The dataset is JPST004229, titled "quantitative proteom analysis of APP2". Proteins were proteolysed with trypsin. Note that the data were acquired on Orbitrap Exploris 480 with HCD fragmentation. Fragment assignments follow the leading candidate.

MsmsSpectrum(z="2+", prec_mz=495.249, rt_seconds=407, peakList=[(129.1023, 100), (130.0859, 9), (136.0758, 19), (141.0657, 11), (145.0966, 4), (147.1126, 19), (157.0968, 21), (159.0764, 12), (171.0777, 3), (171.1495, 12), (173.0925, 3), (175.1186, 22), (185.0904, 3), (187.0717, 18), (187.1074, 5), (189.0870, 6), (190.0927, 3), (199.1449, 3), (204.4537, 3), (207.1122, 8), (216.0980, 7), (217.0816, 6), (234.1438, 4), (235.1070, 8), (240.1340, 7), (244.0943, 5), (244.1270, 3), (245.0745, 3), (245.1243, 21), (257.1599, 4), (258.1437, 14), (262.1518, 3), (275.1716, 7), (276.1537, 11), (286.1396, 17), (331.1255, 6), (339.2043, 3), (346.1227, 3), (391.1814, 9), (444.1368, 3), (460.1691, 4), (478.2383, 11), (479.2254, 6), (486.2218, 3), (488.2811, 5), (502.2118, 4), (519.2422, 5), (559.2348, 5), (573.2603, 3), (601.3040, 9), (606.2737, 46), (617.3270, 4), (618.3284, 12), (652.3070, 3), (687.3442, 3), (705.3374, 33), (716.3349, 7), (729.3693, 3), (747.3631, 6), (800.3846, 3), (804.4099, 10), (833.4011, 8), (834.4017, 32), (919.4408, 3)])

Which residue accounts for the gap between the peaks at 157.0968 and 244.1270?
The observed gap, 87.0302, agrees with the residue mass of serine (S), 87.0320.

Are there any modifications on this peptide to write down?
No, none.

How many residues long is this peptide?
Peptide length = 9 residues.

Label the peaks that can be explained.
a2	129.1023
y1-NH3	130.0859
y1	147.1126
b2	157.0968
b3	244.1270
y2-H2O	257.1599
y2-NH3	258.1437
y2	275.1716
int. SEE	346.1227
int. SEEN	460.1691
y4	488.2811
b5	502.2118
y5	617.3270
y7	833.4011

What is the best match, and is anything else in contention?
{"GVSEENVQK": 0.98}
Likely co-fragmented peptide: ADVVSQDEK/2 at m/z 495.74, with b2 187.0717, y2 276.1537, b3 286.1396, y3 391.1814, y4 519.2422, y5 606.2737, y6 705.3374, y7 804.4099, y8 919.4408